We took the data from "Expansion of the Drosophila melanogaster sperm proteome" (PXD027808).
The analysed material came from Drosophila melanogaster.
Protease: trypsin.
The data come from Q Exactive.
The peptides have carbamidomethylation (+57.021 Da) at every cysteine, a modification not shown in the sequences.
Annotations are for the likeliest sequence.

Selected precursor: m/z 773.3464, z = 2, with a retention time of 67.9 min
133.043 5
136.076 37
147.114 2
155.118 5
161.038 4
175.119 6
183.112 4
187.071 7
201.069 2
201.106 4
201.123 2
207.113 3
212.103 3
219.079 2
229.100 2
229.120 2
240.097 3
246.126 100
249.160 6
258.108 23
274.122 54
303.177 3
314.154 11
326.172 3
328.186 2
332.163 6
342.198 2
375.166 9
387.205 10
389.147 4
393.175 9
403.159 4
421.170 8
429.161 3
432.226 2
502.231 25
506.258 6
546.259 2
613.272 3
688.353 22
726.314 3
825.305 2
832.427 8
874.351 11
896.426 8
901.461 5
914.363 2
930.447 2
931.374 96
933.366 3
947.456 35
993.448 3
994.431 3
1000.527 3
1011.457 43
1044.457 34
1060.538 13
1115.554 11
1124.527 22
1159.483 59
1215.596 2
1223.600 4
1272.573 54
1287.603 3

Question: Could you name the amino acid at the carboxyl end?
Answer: Arginine, R.

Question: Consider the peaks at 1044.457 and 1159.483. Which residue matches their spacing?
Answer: The gap is 115.026, which matches aspartate (D), residue mass 115.027.

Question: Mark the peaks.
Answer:
175.119	y1
613.272	y5
874.351	y7
931.374	y8
1044.457	y9
1159.483	y10
1272.573	y11
274.122	b2
387.205	b3
502.231	b4
133.043	a1
246.126	a2
136.076	immonium Y

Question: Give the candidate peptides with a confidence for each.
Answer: CIIDIGTCSGYMR
Chance of being right: 0.99
Other candidates: n/a